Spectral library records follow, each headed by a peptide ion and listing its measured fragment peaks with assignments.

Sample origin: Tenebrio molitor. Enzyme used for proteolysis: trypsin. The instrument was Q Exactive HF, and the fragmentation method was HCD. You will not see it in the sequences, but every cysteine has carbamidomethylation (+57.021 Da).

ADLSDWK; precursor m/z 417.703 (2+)
- (110.072,0.199)
- (115.087,0.147)
- (116.071,0.074)
- (120.081,0.585)
- (127.087,0.087)
- (129.102,1.000) y1-H2O
- (130.086,0.389) y1-NH3
- (136.076,0.408)
- (141.066,0.572)
- (141.102,0.074)
- (143.118,0.131)
- (147.113,0.695) y1
- (155.081,0.085)
- (157.134,0.294)
- (158.092,0.193)
- (159.076,0.383) a2
- (159.092,0.427) W immonium
- (159.113,0.209)
- (173.128,0.314)
- (175.119,0.824)
- (183.113,0.134)
- (183.149,0.078)
- (185.129,0.180)
- (187.071,0.298) b2
- (187.107,0.117)
- (187.144,0.256)
- (200.573,0.134)
- (201.123,0.462)
- (204.134,0.268)
- (215.139,0.074)
- (226.155,0.158)
- (229.118,0.114)
- (233.165,0.074)
- (244.165,0.703)
- (254.150,0.097)
- (282.145,0.097) b3-H2O
- (288.170,0.099)
- (316.162,0.171) y2-NH3
- (333.192,0.882) y2
- (351.203,0.183)
- (352.200,0.183)
- (382.227,0.188)
- (383.212,0.087)
- (399.256,0.295)
- (400.246,0.154)
- (445.279,0.087)
- (448.219,0.132) y3
- (450.246,0.299)
- (474.236,0.073)
- (510.270,0.085)
- (519.285,0.079)
- (535.250,0.473) y4
- (535.327,0.085)
- (549.315,0.164)
- (618.338,0.158)
- (648.335,0.376) y5
- (650.362,0.435)
- (666.356,0.084)
- (703.389,0.091)
- (708.275,0.207)
- (721.400,0.213)
- (763.362,0.212) y6
- (807.344,0.153)
- (822.388,0.130)
P(correct): 0.99

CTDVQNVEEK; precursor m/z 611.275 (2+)
- (110.072,0.055)
- (116.017,0.045)
- (129.103,0.812) y1-H2O
- (130.087,0.086) y1-NH3
- (133.043,0.175) a1
- (141.102,0.184)
- (147.113,0.181) y1
- (157.134,0.055)
- (167.056,0.108)
- (171.076,0.107)
- (175.119,0.100)
- (186.124,0.152)
- (189.069,0.083)
- (200.140,0.039)
- (212.139,0.065)
- (214.119,0.043)
- (221.085,0.047)
- (226.118,0.039)
- (228.134,0.044)
- (234.091,0.160) a2
- (239.095,0.327)
- (240.135,0.036)
- (258.145,0.140) y2-H2O
- (262.086,0.067) b2
- (276.156,0.118) y2
- (285.010,0.176)
- (286.009,0.082)
- (299.062,0.232)
- (301.060,0.048)
- (302.551,0.038)
- (355.070,1.000)
- (355.120,0.044)
- (357.069,0.226)
- (359.101,0.087) b3-H2O
- (373.082,0.060)
- (374.080,0.053)
- (377.112,0.165) b3
- (387.187,0.092) y3-H2O
- (391.184,0.042)
- (405.198,0.071) y3
- (415.037,0.048)
- (416.038,0.061)
- (418.997,0.097)
- (448.189,0.037)
- (504.272,0.039) y4
- (519.245,0.056)
- (588.810,0.049)
- (589.295,0.038)
- (602.267,0.049) parent-H2O++
- (602.777,0.037)
- (618.313,0.105) y5
- (701.604,0.042)
- (729.347,0.108) y6-NH3
- (746.374,0.108) y6
- (833.400,0.040)
- (845.439,0.112) y7
- (909.379,0.057)
- (924.417,0.077)
- (960.468,0.190) y8
- (961.456,0.094)
- (964.430,0.107)
- (979.461,0.059)
- (1037.481,0.084)
- (1061.509,0.041) y9
P(correct): 0.99

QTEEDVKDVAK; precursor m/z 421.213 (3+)
- (110.072,0.181)
- (112.087,0.042)
- (120.081,0.074)
- (129.066,0.041)
- (129.103,1.000) y1-H2O
- (130.050,0.052)
- (130.087,0.350) y1-NH3
- (136.076,0.432)
- (140.071,0.161)
- (141.102,0.040)
- (143.118,0.613)
- (147.113,0.406) y1
- (167.081,0.048)
- (173.129,0.061)
- (175.119,0.266)
- (185.092,0.150)
- (185.164,0.044)
- (187.108,0.084)
- (195.077,0.049)
- (197.129,0.075)
- (200.140,0.061) y2-H2O
- (200.803,0.211)
- (210.026,0.242)
- (212.103,0.066) b2-H2O
- (213.087,0.109) b2-NH3
- (218.150,0.148) y2
- (237.124,0.040)
- (241.082,0.052)
- (244.166,0.057)
- (247.110,0.074)
- (251.151,0.069)
- (272.169,0.063)
- (280.675,0.060) y5++
- (310.175,0.082)
- (317.219,0.071) y3
- (328.174,0.054)
- (330.209,0.203) y6++
- (341.146,0.046) b3-H2O
- (343.199,0.050) int(DVK)
- (373.220,0.071)
- (387.723,0.043) y7++
- (394.179,0.049)
- (406.224,0.088)
- (411.224,0.049)
- (411.750,0.041)
- (412.236,0.041)
- (414.234,0.056) y4-H2O
- (432.248,0.192) y4
- (437.228,0.061)
- (442.279,0.052)
- (443.237,0.095) y8-H2O++
- (464.208,0.042) b8-H2O++
- (470.188,0.060) b4-H2O
- (475.708,0.040)
- (507.759,0.107) y9-H2O++
- (537.775,0.053)
- (539.332,0.088)
- (546.285,0.128)
- (552.277,0.040)
- (558.292,0.060)
- (560.341,0.177) y5
- (575.276,0.042)
- (585.216,0.183) b5-H2O
- (607.334,0.046)
P(correct): 0.99